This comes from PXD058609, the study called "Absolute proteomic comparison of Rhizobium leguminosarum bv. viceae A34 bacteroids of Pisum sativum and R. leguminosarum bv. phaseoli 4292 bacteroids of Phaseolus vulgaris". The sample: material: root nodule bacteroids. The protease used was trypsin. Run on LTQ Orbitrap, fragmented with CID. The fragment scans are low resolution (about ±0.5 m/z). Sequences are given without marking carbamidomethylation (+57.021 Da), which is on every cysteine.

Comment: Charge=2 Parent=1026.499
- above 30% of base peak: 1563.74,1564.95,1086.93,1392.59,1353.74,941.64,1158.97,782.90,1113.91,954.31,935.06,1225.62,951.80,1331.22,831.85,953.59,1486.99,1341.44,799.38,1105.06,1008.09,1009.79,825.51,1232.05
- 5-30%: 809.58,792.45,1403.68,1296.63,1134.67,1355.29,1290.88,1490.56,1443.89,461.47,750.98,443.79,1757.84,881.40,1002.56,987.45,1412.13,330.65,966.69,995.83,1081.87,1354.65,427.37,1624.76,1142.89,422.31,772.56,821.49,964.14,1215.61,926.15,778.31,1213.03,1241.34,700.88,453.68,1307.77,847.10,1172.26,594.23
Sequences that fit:
- GIGGGFPLGACLATSEAASGMK	90%
Elemental formula: C87H142N24O29S2
Calculated monoisotopic mass: 2050.9816 Da
Share of listed intensity explained: 21%
Bond coverage: 8 of 21
Protein: Acetylornithine aminotransferase (argD, A0A154I932)
Organism: Rhizobium leguminosarum
Precursor neutral mass: 2050.983 Da
Labelled peaks: 422.31 is y4; 809.58 is b10-18; 847.10 is y17-18^2; 881.40 is y9; 941.64 is y20^2; 987.45 is b11; 1225.62 is y12; 1296.63 is y13; 1353.74 is y14; 1354.65 is y14 isotope; 1563.74 is y16